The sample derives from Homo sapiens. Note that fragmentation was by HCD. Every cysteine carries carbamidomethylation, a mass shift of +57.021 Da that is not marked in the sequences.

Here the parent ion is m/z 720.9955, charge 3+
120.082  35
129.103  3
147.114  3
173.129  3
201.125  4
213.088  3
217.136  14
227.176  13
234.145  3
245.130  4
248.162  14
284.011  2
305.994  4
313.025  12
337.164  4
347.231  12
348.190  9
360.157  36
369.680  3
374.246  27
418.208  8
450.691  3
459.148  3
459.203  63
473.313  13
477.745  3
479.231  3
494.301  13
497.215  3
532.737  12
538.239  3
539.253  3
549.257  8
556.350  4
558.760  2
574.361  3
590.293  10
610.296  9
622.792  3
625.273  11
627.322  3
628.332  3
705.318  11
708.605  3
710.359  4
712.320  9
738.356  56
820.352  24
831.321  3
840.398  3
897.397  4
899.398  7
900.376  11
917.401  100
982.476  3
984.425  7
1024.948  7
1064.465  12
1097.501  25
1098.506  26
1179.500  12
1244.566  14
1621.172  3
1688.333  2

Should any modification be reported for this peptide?
Modifications to report: none.

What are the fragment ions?
917.40 → y(8)
459.20 → y(8)²⁺
738.36 → b(7)
360.16 → int(PFD)
120.08 → immonium F
1098.51 → b(10) iso1
1097.50 → b(10)
820.35 → y(7)
217.14 → int(PF-CO)
1244.57 → b(11)
1064.47 → y(9)
1179.50 → y(10)
532.74 → y(9)²⁺
705.32 → y(6)
900.38 → y(8)-NH3
590.29 → y(5)
610.30 → b(6)
348.19 → y(3)
712.32 → y(12)²⁺
549.26 → b(10)²⁺
418.21 → b(8)²⁺
899.40 → y(8)-H2O
710.36 → a(7)
201.13 → b(2)
245.13 → int(PF)
337.16 → int(HAQ)
369.68 → b(7)²⁺
129.10 → y(1)-H2O
173.13 → a(2)
622.79 → b(11)²⁺
213.09 → int(PD)
450.69 → y(8)-NH3²⁺
982.48 → b(9)
539.25 → b(5)
147.11 → y(1)
234.15 → y(2)

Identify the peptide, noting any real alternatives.
1. ISNSHAQPFDFPDDNQNSK (99%)